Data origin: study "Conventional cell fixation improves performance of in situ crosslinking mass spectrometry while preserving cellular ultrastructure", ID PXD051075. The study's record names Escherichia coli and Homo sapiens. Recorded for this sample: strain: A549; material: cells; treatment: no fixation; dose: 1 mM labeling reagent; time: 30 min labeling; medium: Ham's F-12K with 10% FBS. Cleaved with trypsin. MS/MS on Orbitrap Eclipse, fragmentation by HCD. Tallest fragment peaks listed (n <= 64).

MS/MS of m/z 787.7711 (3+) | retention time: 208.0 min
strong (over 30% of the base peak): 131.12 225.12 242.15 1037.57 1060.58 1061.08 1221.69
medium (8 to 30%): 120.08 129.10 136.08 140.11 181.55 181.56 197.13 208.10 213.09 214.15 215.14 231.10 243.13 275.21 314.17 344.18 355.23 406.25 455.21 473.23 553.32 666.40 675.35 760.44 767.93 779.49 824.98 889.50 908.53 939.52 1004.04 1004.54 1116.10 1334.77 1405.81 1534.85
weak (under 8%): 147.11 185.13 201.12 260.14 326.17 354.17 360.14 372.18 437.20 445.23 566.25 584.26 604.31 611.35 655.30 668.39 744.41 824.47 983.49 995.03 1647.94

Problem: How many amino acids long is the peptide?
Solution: Residues: 19.

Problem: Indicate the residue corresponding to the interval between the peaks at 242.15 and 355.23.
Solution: The two peaks differ by 113.08; this matches leucine or isoleucine (L/I), residue mass 113.08.

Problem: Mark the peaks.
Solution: 147.11 y1; 275.21 y2; 406.25 y3; 553.32 y4; 666.40 y5; 779.49 y6; 908.53 y7; 1037.57 y8; 1221.69 y9; 611.35 y9²⁺; 1334.77 y10; 1405.81 y11; 1534.85 y12; 767.93 y12²⁺; 1647.94 y13; 824.47 y13²⁺; 939.52 y15²⁺; 1004.04 y16²⁺; 1060.58 y17²⁺; 242.15 b2; 355.23 b3; 129.10 y1-H2O; 995.03 y16-H2O²⁺; 1116.10 y18-NH3²⁺; 225.12 b2-NH3; 214.15 a2; 185.13 int(AL); 213.09 int(ET-H2O); 215.14 int(LE-CO); 231.10 int(ET); 243.13 int(LE); 260.14 int(MK); 314.17 int(K[Propionyl]E); 326.17 int(LET-H2O); 344.18 int(LET); 354.17 int(EIE-H2O); 360.14 int(ETE); 372.18 int(EIE); 473.23 int(LETE); 120.08 imm F; 824.98 y13²⁺ 13C; 1004.54 y16²⁺ 13C; 1061.08 y17²⁺ 13C

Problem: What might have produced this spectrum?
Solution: LQLETEIEALK[Propionyl]EELLFMKK
Estimated confidence: fairly high

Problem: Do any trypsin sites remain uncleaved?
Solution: 1 missed, following K18.

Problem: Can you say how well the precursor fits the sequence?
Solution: Referenced to the computed m/z of 787.7710, the error is +0.1 ppm.